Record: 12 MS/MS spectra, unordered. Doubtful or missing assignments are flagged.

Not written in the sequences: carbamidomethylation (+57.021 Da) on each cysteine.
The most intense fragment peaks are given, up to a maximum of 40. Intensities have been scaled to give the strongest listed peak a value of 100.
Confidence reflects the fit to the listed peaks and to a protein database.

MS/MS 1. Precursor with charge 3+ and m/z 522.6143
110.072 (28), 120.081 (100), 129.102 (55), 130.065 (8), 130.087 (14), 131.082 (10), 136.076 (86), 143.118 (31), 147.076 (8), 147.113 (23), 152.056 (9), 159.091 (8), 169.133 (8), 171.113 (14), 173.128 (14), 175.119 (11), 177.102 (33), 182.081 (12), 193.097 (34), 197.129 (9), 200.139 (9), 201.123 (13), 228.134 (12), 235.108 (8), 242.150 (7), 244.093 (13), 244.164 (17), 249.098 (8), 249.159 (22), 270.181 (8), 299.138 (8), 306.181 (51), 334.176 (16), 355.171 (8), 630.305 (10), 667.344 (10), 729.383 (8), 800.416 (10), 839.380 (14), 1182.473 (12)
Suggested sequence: DKFIYVAQPTLDR, highly likely
Mods: none | Formula: C72H112N18O21 | Theoretical neutral mass: 1564.8249 Da | Mass error: -2.5 ppm | Intensity explained: 31% | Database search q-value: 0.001 | Organism: Mus musculus | Residues whose order the peaks leave open: D1-Y5, Q8-D12
Identified fragments: 175.119: y1 | 729.383: y6 | 800.416: y7 | 667.344: b5 | 334.176: b5++ | 120.081: Imm-F | 136.076: Imm-Y

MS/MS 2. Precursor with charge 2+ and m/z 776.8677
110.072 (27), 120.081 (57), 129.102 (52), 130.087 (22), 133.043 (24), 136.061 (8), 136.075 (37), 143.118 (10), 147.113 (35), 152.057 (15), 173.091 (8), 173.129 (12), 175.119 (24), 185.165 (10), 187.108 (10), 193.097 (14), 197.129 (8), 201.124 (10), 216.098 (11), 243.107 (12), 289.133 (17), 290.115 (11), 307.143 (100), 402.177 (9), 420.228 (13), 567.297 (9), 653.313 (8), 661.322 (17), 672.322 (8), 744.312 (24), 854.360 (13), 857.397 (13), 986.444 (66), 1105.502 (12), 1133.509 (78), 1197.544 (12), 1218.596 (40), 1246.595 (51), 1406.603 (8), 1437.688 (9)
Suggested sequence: DVEREDIEFICK, almost certain
Mods: only the fixed ones | Formula: C66H105N17O24S | Theoretical neutral mass: 1551.7239 Da | Mass error: -2.0 ppm | Intensity explained: 67% | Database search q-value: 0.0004 | Organism: Mus musculus | Residues whose order the peaks leave open: D1-D6
Identified fragments: 147.113: y1 | 307.143: y2 | 420.228: y3 | 567.297: y4 | 744.312: b6 | 857.397: b7 | 986.444: b8 | 1133.509: b9 | 1246.595: b10 | 129.102: y1-H2O | 130.087: y1-NH3 | 289.133: y2-H2O | 290.115: y2-NH3 | 187.108: a2 | 1218.596: a10 | 120.081: Imm-F | 133.043: Imm-C(cam)

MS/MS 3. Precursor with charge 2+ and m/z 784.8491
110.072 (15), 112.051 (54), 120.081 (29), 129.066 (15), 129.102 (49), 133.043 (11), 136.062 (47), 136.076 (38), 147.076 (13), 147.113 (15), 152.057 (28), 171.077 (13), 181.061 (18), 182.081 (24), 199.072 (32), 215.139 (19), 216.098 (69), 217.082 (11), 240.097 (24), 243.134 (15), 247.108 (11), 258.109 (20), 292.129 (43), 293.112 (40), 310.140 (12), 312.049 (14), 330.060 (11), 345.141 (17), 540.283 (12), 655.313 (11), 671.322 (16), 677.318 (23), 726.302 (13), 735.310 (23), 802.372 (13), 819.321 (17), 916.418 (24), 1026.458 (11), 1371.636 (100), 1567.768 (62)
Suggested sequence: QDAEPM(ox)FWEIMR, less likely; else QDAEPMFWEIM(ox)R, less likely
The peaks do not settle the modification site.
Identified fragments under the best match: 216.098: a2 | 120.081: Imm-F

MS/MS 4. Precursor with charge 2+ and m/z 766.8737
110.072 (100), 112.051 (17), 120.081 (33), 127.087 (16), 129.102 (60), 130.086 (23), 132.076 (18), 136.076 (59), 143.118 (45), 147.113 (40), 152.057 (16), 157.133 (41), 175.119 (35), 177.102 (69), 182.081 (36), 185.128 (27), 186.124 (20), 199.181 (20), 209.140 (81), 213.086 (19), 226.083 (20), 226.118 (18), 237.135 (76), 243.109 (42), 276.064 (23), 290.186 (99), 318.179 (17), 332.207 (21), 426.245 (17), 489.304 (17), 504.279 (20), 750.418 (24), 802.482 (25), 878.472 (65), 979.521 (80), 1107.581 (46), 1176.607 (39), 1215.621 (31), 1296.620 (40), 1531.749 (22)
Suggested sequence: HVLFEDACTLAEK, about even
Identified fragments: 147.113: y1 | 1296.620: y11 | 237.135: b2 | 129.102: y1-H2O | 130.086: y1-NH3 | 332.207: b3-H2O | 209.140: a2 | 110.072: Imm-H | 120.081: Imm-F

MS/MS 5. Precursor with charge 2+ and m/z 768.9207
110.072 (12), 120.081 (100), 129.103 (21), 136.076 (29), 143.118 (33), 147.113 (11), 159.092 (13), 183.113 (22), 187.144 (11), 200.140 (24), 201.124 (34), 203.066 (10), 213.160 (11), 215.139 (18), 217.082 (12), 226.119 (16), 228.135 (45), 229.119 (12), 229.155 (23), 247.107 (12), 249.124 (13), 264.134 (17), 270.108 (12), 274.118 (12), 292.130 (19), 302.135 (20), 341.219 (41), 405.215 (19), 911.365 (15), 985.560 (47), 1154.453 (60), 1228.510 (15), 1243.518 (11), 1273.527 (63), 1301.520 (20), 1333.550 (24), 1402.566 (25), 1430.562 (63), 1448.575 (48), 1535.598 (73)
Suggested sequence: QYLFPETLVIGEK, highly likely
Mods: none | Formula: C73H113N15O21 | Theoretical neutral mass: 1535.8235 Da | Mass error: +2.1 ppm | Intensity explained: 25% | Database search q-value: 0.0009 | Organism: Mus musculus | Residues whose order the peaks leave open: Q1-Y2, P5-E12
Identified fragments: 147.113: y1 | 985.560: y9 | 292.130: b2 | 405.215: b3 | 129.103: y1-H2O | 274.118: b2-H2O | 264.134: a2 | 120.081: Imm-F | 136.076: Imm-Y

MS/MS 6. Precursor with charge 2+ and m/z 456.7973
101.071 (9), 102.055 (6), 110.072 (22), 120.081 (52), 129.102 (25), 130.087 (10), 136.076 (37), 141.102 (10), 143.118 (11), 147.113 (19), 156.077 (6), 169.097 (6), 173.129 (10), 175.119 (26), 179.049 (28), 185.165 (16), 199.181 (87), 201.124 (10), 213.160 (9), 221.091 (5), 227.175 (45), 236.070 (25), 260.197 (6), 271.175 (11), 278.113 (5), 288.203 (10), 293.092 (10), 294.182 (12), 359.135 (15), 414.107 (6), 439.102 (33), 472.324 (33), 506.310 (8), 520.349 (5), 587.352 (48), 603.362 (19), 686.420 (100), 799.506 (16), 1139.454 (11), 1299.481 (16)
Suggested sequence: LLVDAILR, almost certain
Mods: none | Formula: C42H77N11O11 | Theoretical neutral mass: 911.5804 Da | Mass error: -0.4 ppm | Intensity explained: 49% | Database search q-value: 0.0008 | Organism: Mus musculus | Residues whose order the peaks leave open: A5-I6
Identified fragments: 175.119: y1 | 288.203: y2 | 472.324: y4 | 587.352: y5 | 294.182: y5++ | 686.420: y6 | 799.506: y7 | 227.175: b2 | 271.175: y2-NH3 | 199.181: a2 | 185.165: int LV-CO | 213.160: int LV

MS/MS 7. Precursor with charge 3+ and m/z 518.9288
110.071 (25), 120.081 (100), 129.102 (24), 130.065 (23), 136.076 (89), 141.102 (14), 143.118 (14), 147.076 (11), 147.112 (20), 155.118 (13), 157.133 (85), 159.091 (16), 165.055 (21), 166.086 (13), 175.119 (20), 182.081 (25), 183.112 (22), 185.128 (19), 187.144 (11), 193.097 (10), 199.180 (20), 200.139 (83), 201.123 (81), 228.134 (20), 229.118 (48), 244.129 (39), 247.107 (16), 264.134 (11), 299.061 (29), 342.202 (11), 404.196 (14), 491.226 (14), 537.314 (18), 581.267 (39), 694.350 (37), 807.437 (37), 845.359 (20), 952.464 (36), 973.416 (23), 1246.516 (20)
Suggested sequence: NILDFPQHVSPCK, highly likely
Mods: only the fixed ones | Formula: C69H107N19O20S | Theoretical neutral mass: 1553.7660 Da | Mass error: -0.9 ppm | Intensity explained: 29% | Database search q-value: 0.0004 | Organism: Mus musculus | Residues whose order the peaks leave open: N1-I2, L3-F5, P6-V9, P11-C12
Identified fragments: 147.112: y1 | 404.196: y3 | 491.226: y4 | 952.464: y8 | 228.134: b2 | 129.102: y1-H2O | 200.139: a2 | 342.202: int ILD | 110.071: Imm-H | 120.081: Imm-F

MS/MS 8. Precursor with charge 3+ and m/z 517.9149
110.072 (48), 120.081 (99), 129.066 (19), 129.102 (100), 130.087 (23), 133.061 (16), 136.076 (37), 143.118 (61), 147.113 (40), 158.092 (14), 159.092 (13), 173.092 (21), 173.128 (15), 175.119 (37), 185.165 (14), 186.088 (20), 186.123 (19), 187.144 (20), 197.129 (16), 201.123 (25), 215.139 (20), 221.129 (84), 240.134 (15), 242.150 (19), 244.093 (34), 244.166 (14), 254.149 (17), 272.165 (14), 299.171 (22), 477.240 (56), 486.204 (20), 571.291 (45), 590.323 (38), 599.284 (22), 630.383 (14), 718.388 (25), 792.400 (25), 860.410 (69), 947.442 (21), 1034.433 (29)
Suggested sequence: TFDQLSPDESKER, highly likely
Mods: none | Formula: C65H102N18O26 | Theoretical neutral mass: 1550.7213 Da | Mass error: +1.0 ppm | Intensity explained: 26% | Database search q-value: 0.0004 | Organism: Mus musculus | Residues whose order the peaks leave open: T1-L5, P7-E12
Identified fragments: 175.119: y1 | 860.410: y7 | 947.442: y8 | 158.092: y1-NH3 | 221.129: a2 | 120.081: Imm-F

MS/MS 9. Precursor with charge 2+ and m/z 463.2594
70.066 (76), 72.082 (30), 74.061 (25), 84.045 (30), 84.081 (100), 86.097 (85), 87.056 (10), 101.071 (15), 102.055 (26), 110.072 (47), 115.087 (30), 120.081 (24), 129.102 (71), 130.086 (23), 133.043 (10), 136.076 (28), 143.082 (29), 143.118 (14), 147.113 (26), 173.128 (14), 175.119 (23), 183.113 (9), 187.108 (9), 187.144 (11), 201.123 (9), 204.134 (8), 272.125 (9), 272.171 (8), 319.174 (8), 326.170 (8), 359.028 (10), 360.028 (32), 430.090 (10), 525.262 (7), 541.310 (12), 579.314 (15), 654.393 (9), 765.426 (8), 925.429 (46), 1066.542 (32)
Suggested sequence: AAELGHSLK, almost certain
Mods: none | Formula: C40H68N12O13 | Theoretical neutral mass: 924.5029 Da | Mass error: +1.5 ppm | Intensity explained: 51% | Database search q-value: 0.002 | Organism: Mus musculus | Residues whose order the peaks leave open: G5-L8
Identified fragments: 147.113: y1 | 541.310: y5 | 654.393: y6 | 143.082: b2 | 272.125: b3 | 129.102: y1-H2O | 130.086: y1-NH3 | 765.426: y7-H2O | 115.087: a2 | 84.045: Imm-E-H2O | 84.081: Imm-K-NH3 | 86.097: Imm-L/I | 102.055: Imm-E | 110.072: Imm-H

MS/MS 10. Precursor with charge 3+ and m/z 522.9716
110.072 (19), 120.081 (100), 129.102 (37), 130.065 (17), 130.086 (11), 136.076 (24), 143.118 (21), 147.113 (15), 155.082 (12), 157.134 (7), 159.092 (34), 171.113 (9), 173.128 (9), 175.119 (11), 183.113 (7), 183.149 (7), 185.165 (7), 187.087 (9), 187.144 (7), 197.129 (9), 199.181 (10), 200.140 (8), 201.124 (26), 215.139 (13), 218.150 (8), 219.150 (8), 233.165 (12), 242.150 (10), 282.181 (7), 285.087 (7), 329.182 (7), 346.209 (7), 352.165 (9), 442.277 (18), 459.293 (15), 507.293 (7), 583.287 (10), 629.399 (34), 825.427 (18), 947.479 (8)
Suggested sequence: KNPALWDLGIIQAK, highly likely
Mods: none | Formula: C73H119N19O19 | Theoretical neutral mass: 1565.8930 Da | Mass error: +0.0 ppm | Intensity explained: 40% | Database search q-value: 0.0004 | Organism: Mus musculus | Residues whose order the peaks leave open: K1-D7, G9-I10
Identified fragments: 147.113: y1 | 218.150: y2 | 346.209: y3 | 459.293: y4 | 629.399: y6 | 825.427: b7 | 129.102: y1-H2O | 130.086: y1-NH3 | 200.140: y2-H2O | 201.124: y2-NH3 | 329.182: y3-NH3 | 507.293: b5-NH3 | 282.181: int PAL | 583.287: int PALWD | 159.092: Imm-W

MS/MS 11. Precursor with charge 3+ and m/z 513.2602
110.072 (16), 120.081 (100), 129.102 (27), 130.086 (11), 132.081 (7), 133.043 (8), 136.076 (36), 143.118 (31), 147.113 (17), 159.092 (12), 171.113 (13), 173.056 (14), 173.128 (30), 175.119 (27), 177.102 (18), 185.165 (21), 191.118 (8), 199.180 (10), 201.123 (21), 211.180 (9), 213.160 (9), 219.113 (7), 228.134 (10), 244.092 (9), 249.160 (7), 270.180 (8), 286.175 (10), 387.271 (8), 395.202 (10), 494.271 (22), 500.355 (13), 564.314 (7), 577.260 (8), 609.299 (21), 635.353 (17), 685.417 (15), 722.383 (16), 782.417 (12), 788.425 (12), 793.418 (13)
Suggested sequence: SLEAACLALDVGYR, almost certain
Mods: only the fixed ones | Formula: C66H108N18O22S | Theoretical neutral mass: 1536.7606 Da | Mass error: -1.2 ppm | Intensity explained: 31% | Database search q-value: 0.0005 | Residues whose order the peaks leave open: S1-L2, E3-L7, G12-Y13
Identified fragments: 175.119: y1 | 395.202: y3 | 494.271: y4 | 609.299: y5 | 722.383: y6 | 793.418: y7 | 201.123: b2 | 173.128: a2 | 133.043: Imm-C(cam) | 136.076: Imm-Y

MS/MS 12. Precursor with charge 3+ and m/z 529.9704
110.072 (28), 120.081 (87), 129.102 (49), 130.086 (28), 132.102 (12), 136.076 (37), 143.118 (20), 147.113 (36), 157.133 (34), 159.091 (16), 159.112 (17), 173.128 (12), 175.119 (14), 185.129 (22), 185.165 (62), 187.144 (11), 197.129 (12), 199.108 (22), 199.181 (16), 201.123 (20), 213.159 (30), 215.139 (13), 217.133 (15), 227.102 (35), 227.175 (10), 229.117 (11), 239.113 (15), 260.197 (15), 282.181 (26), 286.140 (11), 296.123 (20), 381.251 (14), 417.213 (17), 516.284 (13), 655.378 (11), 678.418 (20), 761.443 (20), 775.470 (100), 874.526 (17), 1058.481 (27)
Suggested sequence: VLSVPESTPFTAVLK, highly likely
Mods: none | Formula: C74H122N16O22 | Theoretical neutral mass: 1586.8920 Da | Mass error: -1.6 ppm | Intensity explained: 61% | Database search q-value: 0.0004 | Organism: Mus musculus | Residues whose order the peaks leave open: V1-L2, S3-T8, F10-V13
Identified fragments: 147.113: y1 | 260.197: y2 | 678.418: y6 | 775.470: y7 | 213.159: b2 | 129.102: y1-H2O | 130.086: y1-NH3 | 282.181: b3-H2O | 381.251: b4-H2O | 185.165: a2 | 173.128: int LS-CO | 197.129: int VP | 199.108: int TP | 201.123: int LS | 227.102: int PE | 286.140: int STP | 417.213: int PFTA | 516.284: int PFTAV | 120.081: Imm-F

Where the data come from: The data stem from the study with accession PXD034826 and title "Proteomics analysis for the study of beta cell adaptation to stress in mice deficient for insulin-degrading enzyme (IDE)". Source organism: Mus musculus. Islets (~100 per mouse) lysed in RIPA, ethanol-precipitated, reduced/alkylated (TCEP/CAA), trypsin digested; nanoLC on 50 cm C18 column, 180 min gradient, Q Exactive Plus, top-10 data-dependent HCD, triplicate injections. The protease used was trypsin. The peak lists were processed by MaxQuant, which moves fragments of known charge to their 1+ m/z.